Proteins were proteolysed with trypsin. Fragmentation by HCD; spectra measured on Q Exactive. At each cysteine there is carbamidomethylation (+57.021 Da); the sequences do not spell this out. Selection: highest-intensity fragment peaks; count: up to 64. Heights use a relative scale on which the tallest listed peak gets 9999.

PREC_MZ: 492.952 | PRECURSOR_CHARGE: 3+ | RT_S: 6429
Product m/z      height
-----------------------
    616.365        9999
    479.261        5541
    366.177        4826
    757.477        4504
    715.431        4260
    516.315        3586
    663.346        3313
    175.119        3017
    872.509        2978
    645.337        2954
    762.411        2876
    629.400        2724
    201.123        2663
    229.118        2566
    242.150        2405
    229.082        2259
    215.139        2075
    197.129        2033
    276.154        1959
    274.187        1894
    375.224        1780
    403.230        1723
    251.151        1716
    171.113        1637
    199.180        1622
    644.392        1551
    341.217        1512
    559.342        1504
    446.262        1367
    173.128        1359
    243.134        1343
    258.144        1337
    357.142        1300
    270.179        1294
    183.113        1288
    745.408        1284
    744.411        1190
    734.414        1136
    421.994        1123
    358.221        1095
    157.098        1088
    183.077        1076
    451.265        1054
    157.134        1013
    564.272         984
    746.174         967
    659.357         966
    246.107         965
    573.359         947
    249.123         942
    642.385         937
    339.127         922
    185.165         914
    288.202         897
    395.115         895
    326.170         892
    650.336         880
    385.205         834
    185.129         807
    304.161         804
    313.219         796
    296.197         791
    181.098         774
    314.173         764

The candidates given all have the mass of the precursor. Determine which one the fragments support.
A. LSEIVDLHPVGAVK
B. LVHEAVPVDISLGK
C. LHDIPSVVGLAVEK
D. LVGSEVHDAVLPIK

Which one? C, LHDIPSVVGLAVEK. Looking at matched b and y ions, we get 1 for A, 1 for B, 13 for C and 1 for D.

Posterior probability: 99%
Interpreted peaks: 242.150 -> GLA internal, 251.151 -> b2, 258.144 -> y2-H2O, 270.179 -> VGL internal, 276.154 -> y2, 326.170 -> DIP internal, 341.217 -> VGLA internal, 358.221 -> y7++, 366.177 -> b3, 375.224 -> y3, 446.262 -> y4, 451.265 -> y9++, 479.261 -> b4, 559.342 -> y5, 616.365 -> y6, 645.337 -> b6-H2O, 663.346 -> b6, 715.431 -> y7, 734.414 -> a7, 744.411 -> b7-H2O, 762.411 -> b7